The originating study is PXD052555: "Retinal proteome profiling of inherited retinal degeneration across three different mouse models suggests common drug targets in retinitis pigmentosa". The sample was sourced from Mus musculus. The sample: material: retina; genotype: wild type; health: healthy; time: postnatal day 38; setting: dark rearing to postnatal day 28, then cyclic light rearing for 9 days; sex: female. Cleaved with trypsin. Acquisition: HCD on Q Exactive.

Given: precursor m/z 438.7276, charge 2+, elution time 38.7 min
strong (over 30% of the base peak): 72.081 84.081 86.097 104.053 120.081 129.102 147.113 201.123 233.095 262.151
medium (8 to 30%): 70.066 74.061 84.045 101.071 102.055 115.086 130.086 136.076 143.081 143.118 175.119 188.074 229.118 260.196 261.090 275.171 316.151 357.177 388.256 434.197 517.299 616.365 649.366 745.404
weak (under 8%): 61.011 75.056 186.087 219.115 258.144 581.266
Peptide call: MEVEQLK, probable, 95%
Modifications: none
Monoisotopic mass: 875.4423 Da
Error: -1.8 ppm
Explained intensity: 65%
Backbone bonds with an ion: 6 of 6
Organism: Mus musculus
Precursor neutral mass: 875.441 Da
Order not fixed by the main ion series: none
Peak labels: imm(V) = 72.081; imm(E-H2O) = 84.045; imm(K-NH3) = 84.081; imm(L/I) = 86.097; imm(Q) = 101.071; imm(E) = 102.055; imm(M) = 104.053; y1-H2O+ = 129.102; y1-NH3+ = 130.086; y1+ = 147.113; EV-CO internal = 201.123; EV internal = 229.118; a2+ = 233.095; y2+ = 260.196; b2+ = 261.090; VEQ internal = 357.177; y3+ = 388.256; y4+ = 517.299; y5+ = 616.365; y6+ = 745.404